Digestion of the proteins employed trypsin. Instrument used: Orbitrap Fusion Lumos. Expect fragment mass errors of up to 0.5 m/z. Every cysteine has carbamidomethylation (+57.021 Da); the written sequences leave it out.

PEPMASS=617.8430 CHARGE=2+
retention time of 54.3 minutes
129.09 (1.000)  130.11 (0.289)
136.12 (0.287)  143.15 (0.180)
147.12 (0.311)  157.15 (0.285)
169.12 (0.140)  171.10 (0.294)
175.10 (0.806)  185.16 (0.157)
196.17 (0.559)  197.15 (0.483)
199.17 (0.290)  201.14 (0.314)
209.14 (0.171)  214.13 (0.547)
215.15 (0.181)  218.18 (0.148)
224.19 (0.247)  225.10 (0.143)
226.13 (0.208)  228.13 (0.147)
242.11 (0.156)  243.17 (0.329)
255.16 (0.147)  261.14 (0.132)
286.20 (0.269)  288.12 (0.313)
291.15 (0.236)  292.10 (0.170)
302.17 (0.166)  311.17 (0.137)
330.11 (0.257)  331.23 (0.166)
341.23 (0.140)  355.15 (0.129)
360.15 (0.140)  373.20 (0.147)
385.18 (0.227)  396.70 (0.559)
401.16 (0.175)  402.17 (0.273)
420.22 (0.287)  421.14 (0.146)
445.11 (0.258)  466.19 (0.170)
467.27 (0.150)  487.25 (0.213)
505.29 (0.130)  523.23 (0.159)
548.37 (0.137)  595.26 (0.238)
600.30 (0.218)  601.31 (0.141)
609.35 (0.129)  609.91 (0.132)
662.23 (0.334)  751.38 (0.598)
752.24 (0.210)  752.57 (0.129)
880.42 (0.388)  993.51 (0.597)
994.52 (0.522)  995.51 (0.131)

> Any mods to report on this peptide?
No reportable modification.

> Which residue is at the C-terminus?
R (arginine).

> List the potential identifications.
QILEGVEYKR
Posterior probability: 0.99

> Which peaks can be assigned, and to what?
imm Y 136.12, y(1)-H2O 157.15, y(1) 175.10, a(2) 214.13, b(2)-H2O 224.19, b(2) 242.11, y(2)-NH3 286.20, b(3) 355.15, y(3) or b(4)-H2O 466.19, b(5)-H2O 523.23, y(4) 595.26, y(6) 751.38, y(6) M+1 752.24, y(7) 880.42, y(8) 993.51